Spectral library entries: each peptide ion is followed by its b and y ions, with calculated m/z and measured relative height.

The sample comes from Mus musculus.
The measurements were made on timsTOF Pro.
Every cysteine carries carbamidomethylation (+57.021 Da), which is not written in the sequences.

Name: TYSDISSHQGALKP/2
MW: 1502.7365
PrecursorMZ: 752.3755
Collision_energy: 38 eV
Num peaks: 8
467.177 62 b4
485.308 56 y5
580.261 49 b5
750.426 36 y7
754.325 100 b7
891.384 95 b8
924.490 85 y9
1037.574 52 y10

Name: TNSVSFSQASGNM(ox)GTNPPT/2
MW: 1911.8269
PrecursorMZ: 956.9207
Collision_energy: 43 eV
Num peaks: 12
314.171 100 y3
428.214 56 y4
636.299 63 b6
723.331 10 b7
733.319 70 y7
847.361 55 y8
851.389 11 b8
904.383 8 y9
922.427 53 b9
991.415 8 y10
1009.458 39 b10
1062.452 37 y11

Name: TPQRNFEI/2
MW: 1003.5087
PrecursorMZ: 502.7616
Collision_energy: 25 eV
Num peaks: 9
327.166 72 b3
483.267 49 b4
522.256 52 y4
597.310 98 b5
678.357 49 y5
744.379 56 b6
806.416 100 y6
873.421 79 b7
903.468 40 y7

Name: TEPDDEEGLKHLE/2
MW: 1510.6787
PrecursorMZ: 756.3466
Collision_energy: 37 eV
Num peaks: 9
398.203 39 y3
526.298 100 y4
558.204 34 b5
639.382 56 y5
696.404 15 y6
825.446 75 y7
873.311 36 b8
954.489 64 y8
1069.516 63 y9

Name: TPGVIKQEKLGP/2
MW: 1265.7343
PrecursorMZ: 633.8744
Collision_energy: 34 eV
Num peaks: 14
355.198 100 b4
414.271 24 y4
468.282 67 b5
543.314 96 y5
596.377 36 b6
671.372 26 y6
724.435 57 b7
799.467 80 y7
853.478 24 b8
912.551 45 y8
981.573 53 b9
1011.620 54 y9
1068.641 38 y10
1094.657 52 b10

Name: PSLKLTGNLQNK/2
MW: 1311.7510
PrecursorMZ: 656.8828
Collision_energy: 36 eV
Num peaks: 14
298.176 81 b3
389.214 72 y3
426.271 100 b4
502.298 60 y4
539.355 60 b5
640.403 72 b6
673.363 52 y6
697.424 45 b7
774.410 62 y7
811.467 52 b8
887.495 49 y8
924.551 22 b9
1015.589 95 y9
1052.610 84 b10

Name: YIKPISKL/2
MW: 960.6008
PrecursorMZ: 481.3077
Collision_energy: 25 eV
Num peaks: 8
347.229 40 y3
405.250 47 b3
502.302 7 b4
557.366 79 y5
615.386 55 b5
685.461 100 y6
702.419 49 b6
798.545 38 y7

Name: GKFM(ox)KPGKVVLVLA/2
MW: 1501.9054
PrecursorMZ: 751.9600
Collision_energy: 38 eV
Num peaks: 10
302.207 77 y3
480.228 100 b4
608.323 61 b5
705.375 64 b6
741.523 30 y7
890.492 31 b8
895.598 70 y9
989.560 78 b9
1023.693 81 y10
1088.629 59 b10

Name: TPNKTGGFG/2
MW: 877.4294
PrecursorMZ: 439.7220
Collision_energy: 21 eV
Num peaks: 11
313.151 48 b3
337.151 32 y4
438.198 30 y5
441.246 38 b4
542.293 34 b5
566.293 35 y6
599.315 31 b6
656.336 62 b7
680.336 100 y7
777.389 72 y8
803.405 22 b8

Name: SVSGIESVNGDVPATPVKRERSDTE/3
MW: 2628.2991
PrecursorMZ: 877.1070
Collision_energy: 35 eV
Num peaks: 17
331.161 71 b4
444.245 52 b5
573.288 38 b6
607.268 41 y5
608.818 67 y10++
743.386 53 y13++
759.388 38 b8
792.921 85 y14++
850.434 25 y15++
873.431 41 b9
878.945 75 y16++
930.453 45 b10
935.966 50 y17++
985.500 72 y18++
1020.507 100 y8
1029.016 44 y19++
1093.538 64 y20++

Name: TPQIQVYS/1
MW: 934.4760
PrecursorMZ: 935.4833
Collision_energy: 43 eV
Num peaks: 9
327.166 13 b3
440.250 34 b4
496.240 12 y4
568.309 71 b5
609.324 9 y5
667.377 100 b6
737.383 15 y6
830.441 34 b7
834.436 10 y7

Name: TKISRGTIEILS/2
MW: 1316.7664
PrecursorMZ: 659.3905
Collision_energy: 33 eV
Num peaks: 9
461.261 46 y4
574.345 38 y5
744.436 43 b7
857.520 60 b8
888.515 18 y8
975.547 59 y9
986.563 100 b9
1088.631 29 y10
1099.647 71 b10

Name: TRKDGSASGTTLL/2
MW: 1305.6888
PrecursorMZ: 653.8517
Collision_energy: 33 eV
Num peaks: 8
501.278 46 b4
645.331 100 b6
662.372 32 y7
716.369 17 b7
860.422 7 b9
921.452 49 y10
961.470 48 b10
1062.517 31 b11

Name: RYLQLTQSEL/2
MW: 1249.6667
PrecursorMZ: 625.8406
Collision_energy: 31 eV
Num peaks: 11
320.172 42 b2
348.177 57 y3
433.256 15 b3
476.235 55 y4
561.314 96 b4
577.283 58 y5
674.398 94 b5
690.367 42 y6
775.446 100 b6
903.505 57 b7
990.537 70 b8